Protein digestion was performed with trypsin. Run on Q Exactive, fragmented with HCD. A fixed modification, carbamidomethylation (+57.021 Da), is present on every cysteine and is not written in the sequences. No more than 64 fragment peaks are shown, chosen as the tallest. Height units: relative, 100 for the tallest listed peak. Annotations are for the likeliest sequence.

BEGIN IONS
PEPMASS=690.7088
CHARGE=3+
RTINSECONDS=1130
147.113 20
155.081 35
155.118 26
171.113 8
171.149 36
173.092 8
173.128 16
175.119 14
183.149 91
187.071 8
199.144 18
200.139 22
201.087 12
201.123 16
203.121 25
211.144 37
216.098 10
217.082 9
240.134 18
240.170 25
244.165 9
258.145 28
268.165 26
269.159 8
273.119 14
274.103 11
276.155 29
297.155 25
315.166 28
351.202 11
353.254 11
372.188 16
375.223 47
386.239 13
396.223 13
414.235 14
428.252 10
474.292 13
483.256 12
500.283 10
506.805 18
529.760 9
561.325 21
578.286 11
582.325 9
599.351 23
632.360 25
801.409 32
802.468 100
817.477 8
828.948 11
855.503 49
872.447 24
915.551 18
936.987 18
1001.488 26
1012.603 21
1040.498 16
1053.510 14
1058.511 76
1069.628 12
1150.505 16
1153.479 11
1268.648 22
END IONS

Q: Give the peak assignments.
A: y1 at 147.113 | y2 at 276.155 | y3 at 375.223 | y4 at 474.292 | y5 at 561.325 | y6 at 632.360 | y8 at 802.468 | y9 at 915.551 | y10 at 1012.603 | y10^2+ at 506.805 | y11 at 1069.628 | b4 at 386.239 | b5 at 500.283 | b6 at 599.351 | b8 at 801.409 | b9 at 872.447 | b10 at 1001.488 | b11 at 1058.511 | b11^2+ at 529.760 | b12^2+ at 578.286 | b13 at 1268.648 | y2-H2O at 258.145 | b2-NH3 at 211.144 | b5-NH3 at 483.256 | b6-NH3 at 582.325 | b11-H2O at 1040.498 | GP internal at 155.081 | IG internal at 171.113 | VV-CO internal at 171.149 | AE-CO internal at 173.092 | VT-CO internal at 173.128 | DA internal at 187.071 | VV internal at 199.144 | AE internal at 201.087 | VT internal at 201.123 | GAS internal at 216.098 | GPI internal at 268.165 | TGN internal at 273.119 | SDA internal at 274.103 | GASV internal at 315.166 | VTGN internal at 372.188

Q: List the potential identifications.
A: KVTGNVSDAEGPIIGASVVEK, 99%

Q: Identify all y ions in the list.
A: y1, y2, y3, y4, y5, y6, y8, y9, y10 and y11.

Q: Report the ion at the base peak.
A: Ion: y8. m/z: 802.468. Corresponds to the last 8 residues (IGASVVEK), charge 1+.